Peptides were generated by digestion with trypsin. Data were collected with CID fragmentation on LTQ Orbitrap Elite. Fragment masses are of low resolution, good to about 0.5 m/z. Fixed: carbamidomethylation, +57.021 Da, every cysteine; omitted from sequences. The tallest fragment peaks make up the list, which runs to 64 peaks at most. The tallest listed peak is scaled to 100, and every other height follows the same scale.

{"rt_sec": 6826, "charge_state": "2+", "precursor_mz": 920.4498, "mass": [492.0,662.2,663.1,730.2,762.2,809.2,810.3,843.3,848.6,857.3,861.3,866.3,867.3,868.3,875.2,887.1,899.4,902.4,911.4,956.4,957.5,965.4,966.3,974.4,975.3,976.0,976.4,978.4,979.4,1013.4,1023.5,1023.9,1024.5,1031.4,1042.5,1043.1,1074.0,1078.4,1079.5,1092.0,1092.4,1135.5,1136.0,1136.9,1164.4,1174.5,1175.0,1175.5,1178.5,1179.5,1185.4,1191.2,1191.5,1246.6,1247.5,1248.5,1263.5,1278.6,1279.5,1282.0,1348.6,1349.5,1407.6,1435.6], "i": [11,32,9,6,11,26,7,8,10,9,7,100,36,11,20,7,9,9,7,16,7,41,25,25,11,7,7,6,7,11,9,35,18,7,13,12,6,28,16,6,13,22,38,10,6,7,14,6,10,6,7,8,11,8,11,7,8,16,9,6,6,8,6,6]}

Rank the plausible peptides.
MLGMESLLVGFGLSDDR (very strong, 99%)

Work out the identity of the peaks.
492.0: y4
662.2: y6
663.1: y6 isotope
762.2: b7
809.2: y7
810.3: y7 isotope
857.3: b8-H2O
866.3: y8
867.3: y8 isotope
875.2: b8
911.4: parent-H2O²⁺
956.4: b9-H2O
957.5: b9-H2O isotope
965.4: y9
966.3: y9 isotope
974.4: b9
975.3: b9 isotope
1013.4: b10-H2O
1031.4: b10
1078.4: y10
1079.5: y10 isotope
1174.5: y11-NH3
1178.5: b11
1179.5: b11 isotope
1191.5: y11
1278.6: y12
1279.5: y12 isotope
1348.6: b13
1435.6: b14

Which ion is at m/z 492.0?
m/z: 492.0 | Ion: y4 | Description: the last 4 residues (SDDR), charge 1+